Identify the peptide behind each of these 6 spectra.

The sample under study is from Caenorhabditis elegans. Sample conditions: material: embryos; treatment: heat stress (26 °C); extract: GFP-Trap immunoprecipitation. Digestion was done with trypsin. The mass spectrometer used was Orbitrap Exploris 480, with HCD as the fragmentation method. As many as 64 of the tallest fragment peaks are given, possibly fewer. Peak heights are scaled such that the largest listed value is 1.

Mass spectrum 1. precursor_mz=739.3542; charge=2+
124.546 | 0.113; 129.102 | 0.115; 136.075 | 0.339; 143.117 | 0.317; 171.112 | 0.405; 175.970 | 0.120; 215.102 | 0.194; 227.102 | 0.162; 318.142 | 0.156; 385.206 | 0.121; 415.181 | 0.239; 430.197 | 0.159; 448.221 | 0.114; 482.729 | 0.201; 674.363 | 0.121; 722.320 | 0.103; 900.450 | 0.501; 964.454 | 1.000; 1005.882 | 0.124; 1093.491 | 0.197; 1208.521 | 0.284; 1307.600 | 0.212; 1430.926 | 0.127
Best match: AVVDEPEPTM[Oxidation]FAR
Confidence in the match: fairly confident, 90%
Backbone bonds with an ion: 4 of 12; Precursor neutral mass: 1476.694 Da; Residues whose order the peaks leave open: A1-V2, P6-R13
Identified fragments:
124.546 | 0.113 [n/a]; 129.102 | 0.115 [n/a]; 136.075 | 0.339 [n/a]; 143.117 | 0.317 [a(2)]; 171.112 | 0.405 [b(2)]; 175.970 | 0.120 [n/a]; 215.102 | 0.194 [internal VD]; 227.102 | 0.162 [internal EP]; 318.142 | 0.156 [n/a]; 385.206 | 0.121 [b(4)]; 415.181 | 0.239 [n/a]; 430.197 | 0.159 [n/a]; 448.221 | 0.114 [n/a]; 482.729 | 0.201 [y(8)++]; 674.363 | 0.121 [y(6)-CH4SO]; 722.320 | 0.103 [n/a]; 900.450 | 0.501 [y(8)-CH4SO]; 964.454 | 1.000 [y(8)]; 1005.882 | 0.124 [n/a]; 1093.491 | 0.197 [y(9)]; 1208.521 | 0.284 [y(10)]; 1307.600 | 0.212 [y(11)]; 1430.926 | 0.127 [n/a]

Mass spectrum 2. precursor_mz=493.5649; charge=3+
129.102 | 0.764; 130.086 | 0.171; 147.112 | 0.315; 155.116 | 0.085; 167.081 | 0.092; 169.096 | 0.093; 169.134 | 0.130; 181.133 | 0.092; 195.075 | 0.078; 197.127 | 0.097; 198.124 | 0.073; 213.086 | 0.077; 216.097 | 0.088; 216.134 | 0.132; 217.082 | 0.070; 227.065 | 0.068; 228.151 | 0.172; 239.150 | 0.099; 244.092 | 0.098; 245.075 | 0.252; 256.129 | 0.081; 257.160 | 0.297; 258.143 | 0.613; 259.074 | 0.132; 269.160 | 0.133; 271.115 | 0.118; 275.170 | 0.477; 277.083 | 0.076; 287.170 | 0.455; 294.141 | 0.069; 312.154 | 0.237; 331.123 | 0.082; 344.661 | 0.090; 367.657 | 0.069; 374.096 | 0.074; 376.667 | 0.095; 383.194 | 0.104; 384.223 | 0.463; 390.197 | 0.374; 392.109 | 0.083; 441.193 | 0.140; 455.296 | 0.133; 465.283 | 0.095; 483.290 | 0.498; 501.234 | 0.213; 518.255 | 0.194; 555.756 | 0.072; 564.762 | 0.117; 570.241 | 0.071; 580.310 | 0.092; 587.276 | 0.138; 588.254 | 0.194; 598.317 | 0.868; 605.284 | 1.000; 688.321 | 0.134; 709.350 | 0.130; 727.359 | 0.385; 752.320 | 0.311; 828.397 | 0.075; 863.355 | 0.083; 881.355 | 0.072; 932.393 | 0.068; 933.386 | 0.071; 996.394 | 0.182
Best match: KSAPVDEM[Oxidation]SQDQK
Confidence in the match: confident, 99%
Backbone bonds with an ion: 11 of 12; Precursor neutral mass: 1477.673 Da; Residues whose order the peaks leave open: K1-S2
Identified fragments:
129.102 | 0.764 [y(1)-H2O]; 130.086 | 0.171 [y(1)-NH3]; 147.112 | 0.315 [y(1)]; 155.116 | 0.085 [n/a]; 167.081 | 0.092 [n/a]; 169.096 | 0.093 [internal AP]; 169.134 | 0.130 [internal PV-CO]; 181.133 | 0.092 [n/a]; 195.075 | 0.078 [n/a]; 197.127 | 0.097 [internal PV]; 198.124 | 0.073 [b(2)-H2O]; 213.086 | 0.077 [n/a]; 216.097 | 0.088 [internal SQ]; 216.134 | 0.132 [b(2)]; 217.082 | 0.070 [internal DE-CO]; 227.065 | 0.068 [internal DE-H2O]; 228.151 | 0.172 [n/a]; 239.150 | 0.099 [n/a]; 244.092 | 0.098 [internal QD]; 245.075 | 0.252 [internal DE]; 256.129 | 0.081 [internal SAP]; 257.160 | 0.297 [y(2)-H2O]; 258.143 | 0.613 [y(2)-NH3]; 259.074 | 0.132 [internal EM[Oxidation]-H2O]; 269.160 | 0.133 [b(3)-H2O]; 271.115 | 0.118 [n/a]; 275.170 | 0.477 [y(2)]; 277.083 | 0.076 [internal EM[Oxidation]]; 287.170 | 0.455 [b(3)]; 294.141 | 0.069 [y(5)-H2O++]; 312.154 | 0.237 [internal PVD]; 331.123 | 0.082 [internal SQD]; 344.661 | 0.090 [n/a]; 367.657 | 0.069 [y(6)-H2O++]; 374.096 | 0.074 [n/a]; 376.667 | 0.095 [y(6)++]; 383.194 | 0.104 [n/a]; 384.223 | 0.463 [b(4)]; 390.197 | 0.374 [y(3)]; 392.109 | 0.083 [internal DEM[Oxidation]]; 441.193 | 0.140 [internal PVDE]; 455.296 | 0.133 [a(5)]; 465.283 | 0.095 [b(5)-H2O]; 483.290 | 0.498 [b(5)]; 501.234 | 0.213 [n/a]; 518.255 | 0.194 [y(4)]; 555.756 | 0.072 [n/a]; 564.762 | 0.117 [n/a]; 570.241 | 0.071 [n/a]; 580.310 | 0.092 [b(6)-H2O]; 587.276 | 0.138 [y(5)-H2O]; 588.254 | 0.194 [n/a]; 598.317 | 0.868 [b(6)]; 605.284 | 1.000 [y(5)]; 688.321 | 0.134 [y(6)-CH4SO]; 709.350 | 0.130 [b(7)-H2O]; 727.359 | 0.385 [b(7)]; 752.320 | 0.311 [y(6)]; 828.397 | 0.075 [n/a]; 863.355 | 0.083 [y(7)-H2O]; 881.355 | 0.072 [y(7)]; 932.393 | 0.068 [y(8)-CH4SO]; 933.386 | 0.071 [n/a]; 996.394 | 0.182 [y(8)]

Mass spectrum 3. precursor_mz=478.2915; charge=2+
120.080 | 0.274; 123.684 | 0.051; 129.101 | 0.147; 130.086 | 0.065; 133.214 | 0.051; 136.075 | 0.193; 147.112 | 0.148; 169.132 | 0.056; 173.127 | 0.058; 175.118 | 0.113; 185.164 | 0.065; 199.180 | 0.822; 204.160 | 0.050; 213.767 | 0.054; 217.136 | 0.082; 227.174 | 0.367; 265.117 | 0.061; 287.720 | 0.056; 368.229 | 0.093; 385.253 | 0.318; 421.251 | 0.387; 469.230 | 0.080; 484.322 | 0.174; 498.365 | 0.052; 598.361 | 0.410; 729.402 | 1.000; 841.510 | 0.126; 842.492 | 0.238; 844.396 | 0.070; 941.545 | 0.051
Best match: LLMNVPIR
Confidence in the match: confident, 99%
Backbone bonds with an ion: 6 of 7; Precursor neutral mass: 954.568 Da; Residues whose order the peaks leave open: P6-I7
Identified fragments:
120.080 | 0.274 [n/a]; 123.684 | 0.051 [n/a]; 129.101 | 0.147 [n/a]; 130.086 | 0.065 [n/a]; 133.214 | 0.051 [n/a]; 136.075 | 0.193 [n/a]; 147.112 | 0.148 [n/a]; 169.132 | 0.056 [n/a]; 173.127 | 0.058 [n/a]; 175.118 | 0.113 [y(1)]; 185.164 | 0.065 [n/a]; 199.180 | 0.822 [a(2)]; 204.160 | 0.050 [n/a]; 213.767 | 0.054 [n/a]; 217.136 | 0.082 [n/a]; 227.174 | 0.367 [b(2)]; 265.117 | 0.061 [n/a]; 287.720 | 0.056 [n/a]; 368.229 | 0.093 [y(3)-NH3]; 385.253 | 0.318 [y(3)]; 421.251 | 0.387 [n/a]; 469.230 | 0.080 [n/a]; 484.322 | 0.174 [y(4)]; 498.365 | 0.052 [n/a]; 598.361 | 0.410 [y(5)]; 729.402 | 1.000 [y(6)]; 841.510 | 0.126 [n/a]; 842.492 | 0.238 [y(7)]; 844.396 | 0.070 [n/a]; 941.545 | 0.051 [n/a]

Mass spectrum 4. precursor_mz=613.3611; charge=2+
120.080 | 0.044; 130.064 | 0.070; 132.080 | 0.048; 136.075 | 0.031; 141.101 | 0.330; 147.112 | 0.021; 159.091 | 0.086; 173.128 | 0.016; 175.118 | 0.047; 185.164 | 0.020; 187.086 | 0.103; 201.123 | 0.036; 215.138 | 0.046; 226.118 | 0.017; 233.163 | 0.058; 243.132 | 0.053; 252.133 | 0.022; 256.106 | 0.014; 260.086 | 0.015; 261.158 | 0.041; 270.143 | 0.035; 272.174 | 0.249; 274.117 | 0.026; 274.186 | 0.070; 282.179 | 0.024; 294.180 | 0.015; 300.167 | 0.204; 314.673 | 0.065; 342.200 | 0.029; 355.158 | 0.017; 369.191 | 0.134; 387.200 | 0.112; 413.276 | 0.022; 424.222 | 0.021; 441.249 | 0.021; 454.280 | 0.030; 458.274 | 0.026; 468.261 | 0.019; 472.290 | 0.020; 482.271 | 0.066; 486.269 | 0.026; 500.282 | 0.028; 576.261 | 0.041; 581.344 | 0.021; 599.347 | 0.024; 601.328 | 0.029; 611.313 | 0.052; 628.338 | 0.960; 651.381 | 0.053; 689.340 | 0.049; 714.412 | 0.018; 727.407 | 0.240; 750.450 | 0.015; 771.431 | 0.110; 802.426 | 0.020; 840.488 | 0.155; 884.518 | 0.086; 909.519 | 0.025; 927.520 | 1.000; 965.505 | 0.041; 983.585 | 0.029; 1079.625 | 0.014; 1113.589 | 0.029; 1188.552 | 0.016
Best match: ELVLGLSEPLR
Confidence in the match: fairly confident, 90%
Backbone bonds with an ion: 6 of 10; Precursor neutral mass: 1224.708 Da; Residues whose order the peaks leave open: E1-L2, S7-L10
Identified fragments:
120.080 | 0.044 [n/a]; 130.064 | 0.070 [n/a]; 132.080 | 0.048 [n/a]; 136.075 | 0.031 [n/a]; 141.101 | 0.330 [n/a]; 147.112 | 0.021 [n/a]; 159.091 | 0.086 [n/a]; 173.128 | 0.016 [n/a]; 175.118 | 0.047 [y(1)]; 185.164 | 0.020 [n/a]; 187.086 | 0.103 [n/a]; 201.123 | 0.036 [n/a]; 215.138 | 0.046 [a(2)]; 226.118 | 0.017 [n/a]; 233.163 | 0.058 [n/a]; 243.132 | 0.053 [b(2)]; 252.133 | 0.022 [n/a]; 256.106 | 0.014 [n/a]; 260.086 | 0.015 [n/a]; 261.158 | 0.041 [n/a]; 270.143 | 0.035 [n/a]; 272.174 | 0.249 [n/a]; 274.117 | 0.026 [n/a]; 274.186 | 0.070 [n/a]; 282.179 | 0.024 [n/a]; 294.180 | 0.015 [n/a]; 300.167 | 0.204 [n/a]; 314.673 | 0.065 [n/a]; 342.200 | 0.029 [b(3)]; 355.158 | 0.017 [n/a]; 369.191 | 0.134 [n/a]; 387.200 | 0.112 [n/a]; 413.276 | 0.022 [n/a]; 424.222 | 0.021 [n/a]; 441.249 | 0.021 [n/a]; 454.280 | 0.030 [n/a]; 458.274 | 0.026 [n/a]; 468.261 | 0.019 [n/a]; 472.290 | 0.020 [n/a]; 482.271 | 0.066 [n/a]; 486.269 | 0.026 [n/a]; 500.282 | 0.028 [n/a]; 576.261 | 0.041 [n/a]; 581.344 | 0.021 [n/a]; 599.347 | 0.024 [n/a]; 601.328 | 0.029 [y(5)]; 611.313 | 0.052 [n/a]; 628.338 | 0.960 [n/a]; 651.381 | 0.053 [n/a]; 689.340 | 0.049 [n/a]; 714.412 | 0.018 [y(6)]; 727.407 | 0.240 [n/a]; 750.450 | 0.015 [n/a]; 771.431 | 0.110 [y(7)]; 802.426 | 0.020 [n/a]; 840.488 | 0.155 [n/a]; 884.518 | 0.086 [y(8)]; 909.519 | 0.025 [n/a]; 927.520 | 1.000 [n/a]; 965.505 | 0.041 [n/a]; 983.585 | 0.029 [y(9)]; 1079.625 | 0.014 [n/a]; 1113.589 | 0.029 [n/a]; 1188.552 | 0.016 [n/a]

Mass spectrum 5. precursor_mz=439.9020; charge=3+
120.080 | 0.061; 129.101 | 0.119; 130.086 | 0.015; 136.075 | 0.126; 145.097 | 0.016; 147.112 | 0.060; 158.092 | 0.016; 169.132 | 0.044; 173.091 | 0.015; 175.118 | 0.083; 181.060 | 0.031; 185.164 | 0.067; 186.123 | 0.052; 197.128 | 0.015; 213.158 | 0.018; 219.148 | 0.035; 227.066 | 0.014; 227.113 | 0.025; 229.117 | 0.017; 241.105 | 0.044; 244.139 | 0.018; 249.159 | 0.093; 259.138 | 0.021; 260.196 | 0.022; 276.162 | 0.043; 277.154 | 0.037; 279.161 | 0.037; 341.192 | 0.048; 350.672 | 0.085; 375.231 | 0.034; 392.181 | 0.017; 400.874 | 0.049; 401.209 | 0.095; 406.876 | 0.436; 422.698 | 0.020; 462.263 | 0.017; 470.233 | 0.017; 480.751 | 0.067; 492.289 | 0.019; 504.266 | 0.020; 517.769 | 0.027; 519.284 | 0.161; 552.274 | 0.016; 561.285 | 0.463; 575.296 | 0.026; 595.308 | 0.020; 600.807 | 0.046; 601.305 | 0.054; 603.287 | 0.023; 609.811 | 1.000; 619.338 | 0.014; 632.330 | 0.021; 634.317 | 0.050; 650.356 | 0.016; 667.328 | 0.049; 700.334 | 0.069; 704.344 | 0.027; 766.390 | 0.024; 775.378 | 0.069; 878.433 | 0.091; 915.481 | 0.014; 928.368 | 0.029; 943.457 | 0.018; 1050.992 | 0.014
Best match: VPSRPFDGSVTR
Confidence in the match: confident, 99%
Backbone bonds with an ion: 10 of 11; Precursor neutral mass: 1316.684 Da; Residues whose order the peaks leave open: P5-F6
Identified fragments:
120.080 | 0.061 [imm F]; 129.101 | 0.119 [n/a]; 130.086 | 0.015 [n/a]; 136.075 | 0.126 [n/a]; 145.097 | 0.016 [n/a]; 147.112 | 0.060 [n/a]; 158.092 | 0.016 [y(1)-NH3]; 169.132 | 0.044 [a(2)]; 173.091 | 0.015 [n/a]; 175.118 | 0.083 [y(1)]; 181.060 | 0.031 [n/a]; 185.164 | 0.067 [n/a]; 186.123 | 0.052 [n/a]; 197.128 | 0.015 [b(2)]; 213.158 | 0.018 [n/a]; 219.148 | 0.035 [n/a]; 227.066 | 0.014 [n/a]; 227.113 | 0.025 [n/a]; 229.117 | 0.017 [n/a]; 241.105 | 0.044 [n/a]; 244.139 | 0.018 [internal SR]; 249.159 | 0.093 [n/a]; 259.138 | 0.021 [y(2)-NH3]; 260.196 | 0.022 [n/a]; 276.162 | 0.043 [y(2)]; 277.154 | 0.037 [n/a]; 279.161 | 0.037 [n/a]; 341.192 | 0.048 [internal PSR]; 350.672 | 0.085 [n/a]; 375.231 | 0.034 [y(3)]; 392.181 | 0.017 [n/a]; 400.874 | 0.049 [n/a]; 401.209 | 0.095 [n/a]; 406.876 | 0.436 [y(11)+++]; 422.698 | 0.020 [n/a]; 462.263 | 0.017 [y(4)]; 470.233 | 0.017 [n/a]; 480.751 | 0.067 [n/a]; 492.289 | 0.019 [n/a]; 504.266 | 0.020 [n/a]; 517.769 | 0.027 [y(9)++]; 519.284 | 0.161 [y(5)]; 552.274 | 0.016 [y(10)-H2O++]; 561.285 | 0.463 [y(10)++]; 575.296 | 0.026 [n/a]; 595.308 | 0.020 [n/a]; 600.807 | 0.046 [y(11)-H2O++]; 601.305 | 0.054 [y(11)-H2O++ isotope]; 603.287 | 0.023 [n/a]; 609.811 | 1.000 [y(11)++]; 619.338 | 0.014 [n/a]; 632.330 | 0.021 [n/a]; 634.317 | 0.050 [y(6)]; 650.356 | 0.016 [n/a]; 667.328 | 0.049 [n/a]; 700.334 | 0.069 [internal PSRPFD]; 704.344 | 0.027 [n/a]; 766.390 | 0.024 [n/a]; 775.378 | 0.069 [n/a]; 878.433 | 0.091 [y(8)]; 915.481 | 0.014 [n/a]; 928.368 | 0.029 [n/a]; 943.457 | 0.018 [b(9)]; 1050.992 | 0.014 [n/a]

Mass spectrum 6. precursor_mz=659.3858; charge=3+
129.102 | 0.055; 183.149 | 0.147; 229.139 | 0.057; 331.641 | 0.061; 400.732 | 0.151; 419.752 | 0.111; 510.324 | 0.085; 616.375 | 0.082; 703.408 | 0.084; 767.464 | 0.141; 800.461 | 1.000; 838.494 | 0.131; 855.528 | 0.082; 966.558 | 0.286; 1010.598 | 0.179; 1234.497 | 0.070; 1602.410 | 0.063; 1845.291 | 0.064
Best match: IPVSLLSGAQPLPSVLTQR
Confidence in the match: fairly confident, 90%
Backbone bonds with an ion: 7 of 18; Precursor neutral mass: 1975.136 Da; Residues whose order the peaks leave open: I1-L5, L6-G8, P11-L12, V15-R19
Identified fragments:
129.102 | 0.055 [n/a]; 183.149 | 0.147 [a(2)]; 229.139 | 0.057 [n/a]; 331.641 | 0.061 [n/a]; 400.732 | 0.151 [y(7)++]; 419.752 | 0.111 [n/a]; 510.324 | 0.085 [b(5)]; 616.375 | 0.082 [y(5)]; 703.408 | 0.084 [y(6)]; 767.464 | 0.141 [b(8)]; 800.461 | 1.000 [y(7)]; 838.494 | 0.131 [b(9)]; 855.528 | 0.082 [n/a]; 966.558 | 0.286 [b(10)]; 1010.598 | 0.179 [y(9)]; 1234.497 | 0.070 [n/a]; 1602.410 | 0.063 [n/a]; 1845.291 | 0.064 [n/a]